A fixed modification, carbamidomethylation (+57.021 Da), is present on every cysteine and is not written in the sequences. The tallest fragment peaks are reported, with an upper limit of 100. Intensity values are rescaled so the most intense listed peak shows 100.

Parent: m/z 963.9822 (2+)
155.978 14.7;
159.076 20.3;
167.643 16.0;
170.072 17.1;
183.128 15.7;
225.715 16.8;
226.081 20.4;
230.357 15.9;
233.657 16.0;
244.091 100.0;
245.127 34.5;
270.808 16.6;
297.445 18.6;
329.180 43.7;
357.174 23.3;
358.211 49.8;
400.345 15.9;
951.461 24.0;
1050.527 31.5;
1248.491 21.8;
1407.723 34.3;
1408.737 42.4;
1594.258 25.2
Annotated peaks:
a2: 159.076
b3-H2O: 226.081
b3: 244.091
a4: 329.180
b4: 357.174
int. PFL: 358.211
y9: 951.461
y10: 1050.527
y13: 1407.723
y13 M+1: 1408.737
Sequence: DAGIYPFLVTVESDSVSK
Reliability: 90%
PTMs: none | Chemical formula: C87H135N19O30 | Monoisotopic mass: 1925.9622 Da | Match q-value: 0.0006 | Protein: NAD-dependent epimerase/dehydratase (Fjoh_0875, A5FLL6) | Species: Flavobacterium johnsoniae

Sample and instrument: The sample was sourced from Flavobacterium johnsoniae UW101. Cells fractionated into membrane, soluble and culture fluid; SDS-PAGE, 12 gel bands excised, in-gel trypsin digestion; label-free LC-MS/MS on Orbitrap Fusion Lumos. The peptides come from proteins digested with trypsin. Spectra from Orbitrap Fusion Lumos.